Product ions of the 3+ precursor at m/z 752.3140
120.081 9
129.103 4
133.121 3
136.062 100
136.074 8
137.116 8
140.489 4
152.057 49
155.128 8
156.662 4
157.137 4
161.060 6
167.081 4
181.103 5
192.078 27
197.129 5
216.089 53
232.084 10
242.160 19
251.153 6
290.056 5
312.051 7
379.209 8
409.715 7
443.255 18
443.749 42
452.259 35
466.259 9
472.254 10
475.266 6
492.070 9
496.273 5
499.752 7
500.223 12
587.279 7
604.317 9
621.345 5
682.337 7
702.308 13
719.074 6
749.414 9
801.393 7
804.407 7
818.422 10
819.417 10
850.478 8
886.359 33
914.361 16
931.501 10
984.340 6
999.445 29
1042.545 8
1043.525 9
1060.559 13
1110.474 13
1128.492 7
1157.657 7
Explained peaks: {"y1": 155.128, "y4": 472.254, "y5": 587.279, "y6": 702.308, "y8": 984.340, "b3": 379.209, "b5": 621.345, "b7": 749.414, "y1-H2O": 137.116, "y8-H3PO4": 886.359, "y9-H3PO4": 999.445, "y9-H3PO4++": 500.223, "y10-H3PO4": 1128.492, "b3-H2O++": 181.103, "b4-NH3": 475.266, "b5-NH3": 604.317, "b8-H3PO4": 818.422, "b8-H3PO4++": 409.715, "b9-H3PO4": 931.501, "b9-H3PO4++": 466.259, "b10-H3PO4": 1060.559}
Likeliest peptide: QLHLEGAS[Phospho]LELS[Phospho]DDDTESK[Label:13C(6)15N(2)]
Posterior probability: 0.99
Chemical formula: C80[13C]6H141N21[15N]2O43P2
Precursor error: +1.4 ppm
Explained intensity: 29%
Cleavages seen: 8 of 18
Source protein: Myosin-10 (MYH10, P35580)
Residues: 1945-1963
Observed mass: 2253.920 Da
Stretches of unproven order: Q1-H3, L4-E5, G6-A7, S8-L11, S12-D13, T16-S18

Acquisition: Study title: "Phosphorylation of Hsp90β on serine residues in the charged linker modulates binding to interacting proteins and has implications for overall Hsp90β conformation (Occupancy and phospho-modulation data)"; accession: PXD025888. Sample species: Homo sapiens. Data were collected on Orbitrap Fusion.